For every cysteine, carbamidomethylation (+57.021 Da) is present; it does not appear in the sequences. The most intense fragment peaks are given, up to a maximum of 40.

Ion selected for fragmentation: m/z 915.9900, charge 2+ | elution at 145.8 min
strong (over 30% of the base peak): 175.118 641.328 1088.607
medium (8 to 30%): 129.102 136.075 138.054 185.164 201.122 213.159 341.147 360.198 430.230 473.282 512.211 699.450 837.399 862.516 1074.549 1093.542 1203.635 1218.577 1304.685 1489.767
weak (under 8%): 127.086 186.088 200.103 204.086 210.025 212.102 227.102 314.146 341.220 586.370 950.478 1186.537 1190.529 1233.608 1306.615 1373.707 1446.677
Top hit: VIQGQTDPEYLLLGQR as its M+1 isotope
Conf.: fairly confident, 90%
Chemical formula: C81H132N22O26 | Theoretical neutral mass: 1828.9683 Da | Bonds covered: 11 of 15 | Protein match: Spectrin beta chain, erythrocytic (SPTB, P11277) | Neutral mass: 1829.965 Da (M+1 peak) | Residues the ladder does not order: V1-I2, G4-Q5, P8-E9, G14-Q15
Annotation: Y immonium (136.075) | y1 (175.118) | a2 (185.164) | int QG (186.088) | b2 (213.159) | int PE (227.102) | int QGQ (314.146) | b3 (341.220) | y3 (360.198) | y4 (473.282) | y5 (586.370) | y6 (699.450) | y7 (862.516) | y9 (1088.607) | y10 (1203.635) | y11 (1304.685) | y13 (1489.767)

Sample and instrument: Derived from Homo sapiens. The proteins had been digested by trypsin. Fragmentation was done with HCD.